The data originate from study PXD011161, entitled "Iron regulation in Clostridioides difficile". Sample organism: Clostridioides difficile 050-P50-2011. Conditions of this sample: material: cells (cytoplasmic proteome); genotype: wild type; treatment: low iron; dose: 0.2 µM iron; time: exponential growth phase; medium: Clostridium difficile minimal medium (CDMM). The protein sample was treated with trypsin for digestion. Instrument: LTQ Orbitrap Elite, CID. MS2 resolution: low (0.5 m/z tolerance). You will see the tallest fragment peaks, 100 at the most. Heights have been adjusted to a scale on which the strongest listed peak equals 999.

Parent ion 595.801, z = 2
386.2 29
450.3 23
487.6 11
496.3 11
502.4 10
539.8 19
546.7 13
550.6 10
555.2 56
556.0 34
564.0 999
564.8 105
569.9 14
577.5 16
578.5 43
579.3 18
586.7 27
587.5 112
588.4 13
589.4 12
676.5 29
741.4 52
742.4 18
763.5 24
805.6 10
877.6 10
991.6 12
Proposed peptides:
1) NRDLIEGAM(ox)R | 0.90
Modified residues: oxidation on M9
Chemical formula: C47H83N17O17S
Intensity explained: 14%
Precursor neutral mass: 1189.587 Da
Fragment assignments: 450.3 y_4; 386.2 b_3; 741.4 b_6; 587.5 precursor-17^2; 742.4 b_6 iso1